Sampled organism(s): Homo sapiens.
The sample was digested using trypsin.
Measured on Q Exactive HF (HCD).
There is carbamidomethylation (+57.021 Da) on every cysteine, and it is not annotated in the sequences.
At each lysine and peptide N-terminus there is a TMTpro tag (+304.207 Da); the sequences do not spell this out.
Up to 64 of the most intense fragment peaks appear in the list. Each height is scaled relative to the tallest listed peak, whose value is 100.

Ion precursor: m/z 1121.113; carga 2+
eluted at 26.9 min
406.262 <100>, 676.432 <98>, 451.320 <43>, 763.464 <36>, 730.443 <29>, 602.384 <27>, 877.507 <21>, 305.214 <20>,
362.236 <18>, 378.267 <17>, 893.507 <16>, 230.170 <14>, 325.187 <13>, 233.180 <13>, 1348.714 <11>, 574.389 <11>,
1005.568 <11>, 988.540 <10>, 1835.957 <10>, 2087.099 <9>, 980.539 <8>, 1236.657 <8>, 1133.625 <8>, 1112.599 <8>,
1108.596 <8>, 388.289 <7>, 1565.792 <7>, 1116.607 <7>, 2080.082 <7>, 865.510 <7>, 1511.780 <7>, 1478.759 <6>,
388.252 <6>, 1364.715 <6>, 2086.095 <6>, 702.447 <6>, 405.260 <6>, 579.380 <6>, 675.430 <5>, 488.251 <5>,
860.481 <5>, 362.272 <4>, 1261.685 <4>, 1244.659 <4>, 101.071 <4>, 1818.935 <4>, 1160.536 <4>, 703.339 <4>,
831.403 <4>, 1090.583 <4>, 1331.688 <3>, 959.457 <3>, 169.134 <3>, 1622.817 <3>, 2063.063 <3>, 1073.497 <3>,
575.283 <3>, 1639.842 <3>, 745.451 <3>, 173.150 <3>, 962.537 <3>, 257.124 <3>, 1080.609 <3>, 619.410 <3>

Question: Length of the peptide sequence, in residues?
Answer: Peptide length = 14 residues.

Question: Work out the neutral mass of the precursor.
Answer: The value is 2240.211 Da, the product of (m/z − 1.00728) and 2.

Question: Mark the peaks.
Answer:
mz,ion
451.320,y_1
579.380,y_2
676.432,y_3
763.464,y_4
877.507,y_5
1005.568,y_6
1133.625,y_7
1261.685,y_8
1348.714,y_9
1511.780,y_10
1639.842,y_11
1835.957,y_13
406.262,b_1
602.384,b_3
730.443,b_4
893.507,b_5
980.539,b_6
1108.596,b_7
1236.657,b_8
1364.715,b_9
1478.759,b_10
1565.792,b_11
745.451,y_4-H2O
860.481,y_5-NH3
988.540,y_6-NH3
1116.607,y_7-NH3
1244.659,y_8-NH3
1331.688,y_9-NH3
1622.817,y_11-NH3
1818.935,y_13-NH3
1090.583,b_7-H2O
378.267,a_1
574.389,a_3
702.447,a_4
865.510,a_5
1080.609,a_7
1112.599,precursor-NH3++
257.124,internal QQ
325.187,internal PVQ
488.251,internal PVQY
575.283,internal PVQYS
703.339,internal PVQYSQ
101.071,Imm-Q
305.214,tag ion

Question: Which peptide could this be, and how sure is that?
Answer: {"TPVQYSQQQNSPQK": "high, 99%"}